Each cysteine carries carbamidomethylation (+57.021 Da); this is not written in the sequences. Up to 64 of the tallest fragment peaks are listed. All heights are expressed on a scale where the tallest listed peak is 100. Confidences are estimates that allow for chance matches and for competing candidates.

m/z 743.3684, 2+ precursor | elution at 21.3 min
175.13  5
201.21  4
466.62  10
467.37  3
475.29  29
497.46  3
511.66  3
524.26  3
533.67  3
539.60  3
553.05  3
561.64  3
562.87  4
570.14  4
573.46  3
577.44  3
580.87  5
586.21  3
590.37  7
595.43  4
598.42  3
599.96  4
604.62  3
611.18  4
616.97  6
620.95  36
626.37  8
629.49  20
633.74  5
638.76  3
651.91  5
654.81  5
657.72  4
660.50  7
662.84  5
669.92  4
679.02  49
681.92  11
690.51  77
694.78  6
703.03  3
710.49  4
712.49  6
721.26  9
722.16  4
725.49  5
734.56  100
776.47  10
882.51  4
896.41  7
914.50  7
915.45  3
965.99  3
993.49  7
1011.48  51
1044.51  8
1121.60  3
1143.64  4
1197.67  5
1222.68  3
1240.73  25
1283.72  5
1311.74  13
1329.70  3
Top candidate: EVPVERGEDQTAR, 0.99
PTMs: none | Molecular formula: C60H100N20O24 | Calculated monoisotopic mass: 1484.7219 Da | Mass error: +0.2 ppm | Cleavages seen: 9 of 12 | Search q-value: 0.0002 | Measured neutral mass: 1484.722 Da | Residues the ladder does not order: V4-E5, G7-E8, Q10-T11
Annotated peaks: 175.13: y1, 201.21: a2, 466.62: y8^2, 475.29: y4, 573.46: y5-NH3, 580.87: y10^2, 590.37: y5, 620.95: b11^2, 629.49: y11^2, 679.02: y12^2, 710.49: b6, 734.56: p-H2O^2, 776.47: y7, 896.41: b8, 914.50: y8-H2O, 993.49: b9-H2O, 1011.48: b9, 1044.51: y9-NH3, 1121.60: b10-H2O, 1143.64: y10-NH3, 1222.68: b11-H2O, 1240.73: b11 or y11-NH3, 1283.72: a12, 1311.74: b12

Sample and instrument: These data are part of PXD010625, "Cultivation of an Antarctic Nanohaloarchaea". Sample details: run type: fraction series; organism: Candidatus Nanohaloarchaeum antarcticus with Halorubrum lacusprofundi (enrichment co-culture); material: cells (whole cell protein extract); extract: SDS-PAGE gel slice, in-gel trypsin digest; fraction: gel slice 95-175 kDa. The digestion used trypsin. What were the spectra measured on? Orbitrap Fusion Lumos. Fragments were measured at unit resolution, so match them within 0.5 m/z.